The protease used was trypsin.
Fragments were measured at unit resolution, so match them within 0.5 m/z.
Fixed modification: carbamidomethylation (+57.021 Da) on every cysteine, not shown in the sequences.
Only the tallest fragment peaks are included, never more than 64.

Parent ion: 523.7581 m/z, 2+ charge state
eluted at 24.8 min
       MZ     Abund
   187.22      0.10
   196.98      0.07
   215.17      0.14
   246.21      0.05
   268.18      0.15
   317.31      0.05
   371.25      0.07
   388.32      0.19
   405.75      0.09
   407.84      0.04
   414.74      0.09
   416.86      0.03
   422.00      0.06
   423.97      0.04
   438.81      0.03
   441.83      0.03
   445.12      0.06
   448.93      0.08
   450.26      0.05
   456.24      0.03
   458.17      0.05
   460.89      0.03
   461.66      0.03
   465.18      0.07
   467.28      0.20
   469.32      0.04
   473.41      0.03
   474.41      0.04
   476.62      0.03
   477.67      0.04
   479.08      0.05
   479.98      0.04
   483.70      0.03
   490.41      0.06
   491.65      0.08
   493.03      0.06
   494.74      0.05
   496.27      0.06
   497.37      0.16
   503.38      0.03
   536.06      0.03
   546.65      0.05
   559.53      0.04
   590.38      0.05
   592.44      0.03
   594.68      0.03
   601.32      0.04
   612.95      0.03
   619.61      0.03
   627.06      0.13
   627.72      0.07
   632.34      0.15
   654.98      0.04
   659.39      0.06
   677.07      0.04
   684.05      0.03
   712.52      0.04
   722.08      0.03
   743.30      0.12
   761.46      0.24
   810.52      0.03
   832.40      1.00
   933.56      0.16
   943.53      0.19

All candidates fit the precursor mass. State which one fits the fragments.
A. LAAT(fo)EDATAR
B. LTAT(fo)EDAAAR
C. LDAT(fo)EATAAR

B

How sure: probable, 90%
Fragment assignments: 187.22 [a2+], 215.17 [b2+], 246.21 [y2+], 268.18 [b3-H2O+], 317.31 [y3+], 371.25 [y4-NH3+], 388.32 [y4+], 467.28 [y9++], 503.38 [y5+], 632.34 [y6+], 659.39 [b6+], 743.30 [y7-H2O+], 761.46 [y7+], 832.40 [y8+], 933.56 [y9+]